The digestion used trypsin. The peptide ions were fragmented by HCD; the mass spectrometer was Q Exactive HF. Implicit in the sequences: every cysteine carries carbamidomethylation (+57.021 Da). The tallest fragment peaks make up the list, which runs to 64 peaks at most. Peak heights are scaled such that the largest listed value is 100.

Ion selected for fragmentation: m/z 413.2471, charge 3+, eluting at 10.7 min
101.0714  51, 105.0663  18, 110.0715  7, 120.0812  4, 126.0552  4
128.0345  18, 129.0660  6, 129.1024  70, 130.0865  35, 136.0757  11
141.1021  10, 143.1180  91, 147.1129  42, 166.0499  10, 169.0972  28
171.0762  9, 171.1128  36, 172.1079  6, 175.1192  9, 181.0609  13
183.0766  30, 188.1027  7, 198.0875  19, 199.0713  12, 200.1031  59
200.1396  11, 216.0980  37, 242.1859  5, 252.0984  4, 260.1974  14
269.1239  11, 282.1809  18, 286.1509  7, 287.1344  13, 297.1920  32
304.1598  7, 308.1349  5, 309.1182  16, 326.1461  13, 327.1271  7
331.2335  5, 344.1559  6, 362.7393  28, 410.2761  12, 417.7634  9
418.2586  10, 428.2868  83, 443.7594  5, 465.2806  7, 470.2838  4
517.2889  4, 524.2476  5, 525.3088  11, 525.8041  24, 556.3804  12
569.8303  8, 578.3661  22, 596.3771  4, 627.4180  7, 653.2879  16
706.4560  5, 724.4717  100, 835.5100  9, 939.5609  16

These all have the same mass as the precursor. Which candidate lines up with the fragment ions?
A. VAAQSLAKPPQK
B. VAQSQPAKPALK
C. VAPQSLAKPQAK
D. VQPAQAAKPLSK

Answer B: VAQSQPAKPALK.

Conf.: confident, 99%
Peak assignments: 101.0714 is Imm-Q, 129.1024 is y1-H2O+, 130.0865 is y1-NH3+, 141.1021 is internal-PA-CO, 143.1180 is a2+, 147.1129 is y1+, 169.0972 is internal-PA, 171.1128 is b2+, 172.1079 is internal-AQ-CO, 188.1027 is internal-QS-CO, 198.0875 is internal-QS-H2O, 200.1031 is internal-AQ, 200.1396 is internal-AK, 216.0980 is internal-QS, 242.1859 is y2-H2O+, 260.1974 is y2+, 269.1239 is internal-AQS-H2O, 282.1809 is internal-PAL, 287.1344 is internal-AQS, 297.1920 is internal-PAK, 326.1461 is internal-QSQ-H2O, 331.2335 is y3+, 344.1559 is internal-QSQ, 362.7393 is y7++, 410.2761 is y4-H2O+, 418.2586 is y8-NH3++, 428.2868 is y4+, 465.2806 is internal-PAKPA, 470.2838 is y9++, 525.3088 is y10-H2O++, 525.8041 is y10-NH3++, 556.3804 is y5+, 569.8303 is y11++, 578.3661 is internal-PAKPAL, 627.4180 is y6+, 724.4717 is y7+, 835.5100 is y8-NH3+, 939.5609 is y9+